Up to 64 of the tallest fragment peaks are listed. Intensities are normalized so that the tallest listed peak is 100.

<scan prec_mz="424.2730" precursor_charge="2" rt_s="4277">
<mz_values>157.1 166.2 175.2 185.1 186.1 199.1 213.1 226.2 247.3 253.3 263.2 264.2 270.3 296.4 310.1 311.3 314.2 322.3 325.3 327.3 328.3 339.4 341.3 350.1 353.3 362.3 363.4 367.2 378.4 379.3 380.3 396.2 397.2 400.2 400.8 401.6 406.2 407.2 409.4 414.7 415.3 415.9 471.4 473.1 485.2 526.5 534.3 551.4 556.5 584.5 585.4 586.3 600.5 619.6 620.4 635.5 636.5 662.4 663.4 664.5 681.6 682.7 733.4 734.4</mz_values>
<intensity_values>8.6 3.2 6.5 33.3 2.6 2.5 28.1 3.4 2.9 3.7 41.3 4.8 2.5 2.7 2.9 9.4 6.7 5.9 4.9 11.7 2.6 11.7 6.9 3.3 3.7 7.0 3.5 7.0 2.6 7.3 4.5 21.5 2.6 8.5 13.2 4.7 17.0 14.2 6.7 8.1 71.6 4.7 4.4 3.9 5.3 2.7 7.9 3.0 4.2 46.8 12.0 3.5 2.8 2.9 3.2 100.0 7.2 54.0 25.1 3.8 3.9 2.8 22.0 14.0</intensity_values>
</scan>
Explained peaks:
157.1,y1-H2O
175.2,y1
185.1,a2
213.1,b2
314.2,b3
415.3,prec-H2O^2
534.3,y4
635.5,y5
636.5,y5 13C
Candidate: IVTLVFR 95%
Molecular formula: C41H70N10O9 | Cleavages seen: 3 of 6 | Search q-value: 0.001 | Measured neutral mass: 846.531 Da | Order taken from the database: I1-V2, L4-F6

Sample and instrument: The material is from Myxococcus xanthus DK 1622. The sample: strain: DK1622; material: colony cells from interaction zone; medium: CTT agar (1.5%); pairing: wild type with wild type (non-boundary); genotype: wild type. The peptides come from proteins digested with trypsin. Peptides were fragmented with CID and the spectra were recorded on LTQ Orbitrap Velos. Fragments were measured at unit resolution, so match them within 0.5 m/z.